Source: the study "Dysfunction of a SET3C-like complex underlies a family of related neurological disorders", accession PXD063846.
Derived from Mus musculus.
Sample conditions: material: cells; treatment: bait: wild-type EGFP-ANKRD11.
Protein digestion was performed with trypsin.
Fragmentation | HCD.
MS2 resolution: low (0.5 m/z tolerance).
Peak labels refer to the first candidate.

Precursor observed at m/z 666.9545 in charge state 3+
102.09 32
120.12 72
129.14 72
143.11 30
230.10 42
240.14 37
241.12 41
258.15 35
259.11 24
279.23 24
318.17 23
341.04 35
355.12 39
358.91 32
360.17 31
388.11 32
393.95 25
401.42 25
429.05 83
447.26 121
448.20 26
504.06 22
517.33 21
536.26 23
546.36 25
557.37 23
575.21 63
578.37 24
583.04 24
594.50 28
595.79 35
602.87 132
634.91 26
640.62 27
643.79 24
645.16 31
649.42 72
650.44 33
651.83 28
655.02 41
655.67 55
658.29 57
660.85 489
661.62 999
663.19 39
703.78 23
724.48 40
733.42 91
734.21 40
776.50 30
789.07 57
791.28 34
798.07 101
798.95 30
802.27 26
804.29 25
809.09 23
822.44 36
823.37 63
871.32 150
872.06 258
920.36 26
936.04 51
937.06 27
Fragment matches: imm. F at 120.12, a2 at 230.10, b2 at 258.15, y3 at 360.17, y4-H2O at 429.05, y4 at 447.26, y4 13C at 448.20, y5 at 575.21, b5 at 663.19, y12^2+ at 733.42, y13^2+ at 798.07, y14^2+ at 871.32, y8 at 920.36, y15^2+ at 936.04
Putative peptide: QEFEERMEEESQSQGR [secure]
Chemical formula: C79H123N25O34S
Theoretical neutral mass: 1997.8385 Da
Intensity explained: 21%
From protein: Structural maintenance of chromosomes protein 1A (Smc1a, Q9CU62)
Precursor neutral mass: 1997.842 Da
Order taken from the database: R6-E8, E9-S11, Q14-R16